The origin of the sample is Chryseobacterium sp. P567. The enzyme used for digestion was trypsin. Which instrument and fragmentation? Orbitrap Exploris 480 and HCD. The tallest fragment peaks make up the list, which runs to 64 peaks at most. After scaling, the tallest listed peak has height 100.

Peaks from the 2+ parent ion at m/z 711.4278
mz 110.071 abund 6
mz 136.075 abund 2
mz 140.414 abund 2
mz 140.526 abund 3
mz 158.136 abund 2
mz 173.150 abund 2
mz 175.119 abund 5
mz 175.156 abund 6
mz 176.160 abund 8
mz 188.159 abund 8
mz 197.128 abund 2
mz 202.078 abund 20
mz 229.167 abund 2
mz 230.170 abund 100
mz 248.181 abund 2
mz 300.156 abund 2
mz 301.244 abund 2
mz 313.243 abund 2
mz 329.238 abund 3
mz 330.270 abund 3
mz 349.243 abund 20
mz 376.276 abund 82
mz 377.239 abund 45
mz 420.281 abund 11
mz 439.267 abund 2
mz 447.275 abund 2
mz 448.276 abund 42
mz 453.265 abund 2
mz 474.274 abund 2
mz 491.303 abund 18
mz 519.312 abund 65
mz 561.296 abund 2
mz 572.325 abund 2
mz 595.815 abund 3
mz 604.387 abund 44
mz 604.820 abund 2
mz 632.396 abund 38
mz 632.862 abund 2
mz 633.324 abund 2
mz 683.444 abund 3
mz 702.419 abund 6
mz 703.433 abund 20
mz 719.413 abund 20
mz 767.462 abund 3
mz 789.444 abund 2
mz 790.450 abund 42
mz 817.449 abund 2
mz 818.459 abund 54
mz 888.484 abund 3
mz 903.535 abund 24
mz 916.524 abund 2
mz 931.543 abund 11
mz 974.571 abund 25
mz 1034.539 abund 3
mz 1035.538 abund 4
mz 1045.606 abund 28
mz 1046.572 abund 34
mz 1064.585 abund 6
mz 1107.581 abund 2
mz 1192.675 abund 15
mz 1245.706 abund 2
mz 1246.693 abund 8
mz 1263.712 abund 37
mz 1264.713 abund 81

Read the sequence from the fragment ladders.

The precursor sits at m/z 711.4278 with charge 2+, so the neutral mass is 1420.841 Da.

y ions in order from the C-terminus, measured from water plus a proton (19.018):
y1 376.276: +357.258 = K(+229.16)
y2 491.303: +115.027 = D
y3 604.387: +113.084 = L/I
y4 719.413: +115.026 = D
y5 790.450: +71.037 = A
y6 903.535: +113.085 = L/I
y7 974.571: +71.036 = A
y8 1045.606: +71.035 = A
End of the y ladder to MH+: 376.24 = F with the terminal +229.16

b series, read from the N-terminus, beginning at a proton (1.007):
b1 377.239: +376.232 = F with the terminal +229.16
b2 448.276: +71.037 = A
b3 519.312: +71.036 = A
b4 632.396: +113.084 = L/I
b5 703.433: +71.037 = A
b6 818.459: +115.026 = D
b7 931.543: +113.084 = L/I
b8 1046.572: +115.029 = D
Going from the last b ion to the whole peptide (MH+ minus water): 357.27 = K(+229.16)

The sequence assigned to this spectrum is (+229.16)-FAAIADIDK(+229.16), and its computed mass is 1420.833 Da. The mass differences alone cannot distinguish L from I.

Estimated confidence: highly likely
Peak annotations: 376.276 y1, 491.303 y2, 604.387 y3, 719.413 y4, 790.450 y5, 903.535 y6, 974.571 y7, 1045.606 y8, 377.239 b1, 448.276 b2, 519.312 b3, 632.396 b4, 703.433 b5, 818.459 b6, 931.543 b7, 1046.572 b8, 474.274 y2-NH3, 349.243 a1, 420.281 a2, 702.419 p-H2O++, 300.156 int IAD, 230.170 cleaved tag